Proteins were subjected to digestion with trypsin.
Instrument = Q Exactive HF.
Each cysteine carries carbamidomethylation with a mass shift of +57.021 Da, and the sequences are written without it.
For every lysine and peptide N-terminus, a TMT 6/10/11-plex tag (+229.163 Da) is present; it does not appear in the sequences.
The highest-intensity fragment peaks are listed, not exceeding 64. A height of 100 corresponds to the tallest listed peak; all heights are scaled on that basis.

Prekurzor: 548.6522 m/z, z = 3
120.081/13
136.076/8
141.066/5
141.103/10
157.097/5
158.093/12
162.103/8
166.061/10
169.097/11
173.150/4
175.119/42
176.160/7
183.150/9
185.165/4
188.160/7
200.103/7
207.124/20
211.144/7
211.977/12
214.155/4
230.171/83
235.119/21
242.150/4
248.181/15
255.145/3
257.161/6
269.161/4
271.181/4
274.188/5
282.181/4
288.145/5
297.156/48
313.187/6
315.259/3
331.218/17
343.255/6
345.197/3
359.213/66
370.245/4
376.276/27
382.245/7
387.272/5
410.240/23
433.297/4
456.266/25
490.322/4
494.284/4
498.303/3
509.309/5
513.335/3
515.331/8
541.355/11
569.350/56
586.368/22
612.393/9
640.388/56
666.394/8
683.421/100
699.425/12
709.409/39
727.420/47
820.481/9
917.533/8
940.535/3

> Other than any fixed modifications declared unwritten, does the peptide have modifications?
None.

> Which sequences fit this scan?
* EPLASPHPAQLVR: 0.99

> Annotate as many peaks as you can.
ion	m/z
y6	683.421
intact tag	230.171
b1	359.213
b3	569.350
b4	640.388
internal PAQ	297.156
b5	727.420
y1	175.119
b5-H2O	709.409
b2	456.266
internal PAQL	410.240
y5	586.368
internal PH	235.119
internal PH-CO	207.124
a1	331.218
a5	699.425
y1-NH3	158.093
internal PA	169.097
a3	541.355
internal PA-CO	141.103
y7	820.481
a4	612.393
internal PL-CO	183.150
y4	515.331
y8	917.533
y6-NH3	666.394
internal AQ	200.103
internal PL	211.144
y2-NH3	257.161
internal AQL	313.187
y2	274.188
y3	387.272
internal PAQLV	509.309
internal QL	242.150
internal PLA	282.181
internal QL-CO	214.155
y3-NH3	370.245
y4-NH3	498.303

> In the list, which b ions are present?
b1, b2, b3, b4 and b5.